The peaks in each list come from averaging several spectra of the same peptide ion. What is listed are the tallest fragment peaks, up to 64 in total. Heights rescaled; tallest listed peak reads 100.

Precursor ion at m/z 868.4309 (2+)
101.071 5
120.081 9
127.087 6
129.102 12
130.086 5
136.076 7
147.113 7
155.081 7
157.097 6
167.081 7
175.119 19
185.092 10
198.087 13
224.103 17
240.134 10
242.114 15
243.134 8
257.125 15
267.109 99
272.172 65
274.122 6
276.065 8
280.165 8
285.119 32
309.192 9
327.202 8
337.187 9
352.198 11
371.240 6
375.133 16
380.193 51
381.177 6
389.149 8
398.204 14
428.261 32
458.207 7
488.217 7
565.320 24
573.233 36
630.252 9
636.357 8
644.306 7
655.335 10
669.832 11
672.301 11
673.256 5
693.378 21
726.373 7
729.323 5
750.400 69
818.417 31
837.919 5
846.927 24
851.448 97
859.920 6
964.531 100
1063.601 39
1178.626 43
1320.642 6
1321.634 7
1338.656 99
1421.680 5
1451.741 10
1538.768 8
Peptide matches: {"(carb)-GPSIC(cam)DVLTGGAHGVPR": 0.99}
Monoisotopic mass: 1734.8472 Da
Matched intensity: 83%
Cleavages seen: 16 of 16
Taxon: Escherichia coli
Residues whose order the peaks leave open: none
Fragment annotation: y1 175.119 | y2 272.172 | y3 371.240 | y4 428.261 | y5 565.320 | y6 636.357 | y7 693.378 | y8 750.400 | y9 851.448 | y10 964.531 | y11 1063.601 | y12 1178.626 | y13 1338.656 | y13²⁺ 669.832 | y14 1451.741 | y14²⁺ 726.373 | y15 1538.768 | y16²⁺ 818.417 | b2 198.087 | b3 285.119 | b4 398.204 | b6 673.256 | y13-H2O 1320.642 | y13-NH3 1321.634 | b3-H2O 267.109 | b4-H2O 380.193 | a3 257.125 | precursor-NH3²⁺ 859.920 | int GV-CO 129.102 | int GV 157.097 | int PS-H2O 167.081 | int PS 185.092 | int IC(cam) 274.122 | int C(cam)D 276.065 | int C(cam)DV 375.133 | int IC(cam)D 389.149 | int PSIC(cam) 458.207 | int IC(cam)DV 488.217 | int PSIC(cam)D 573.233 | int PSIC(cam)DV 672.301

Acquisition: The analysed material came from Escherichia coli. Fragmentation = HCD.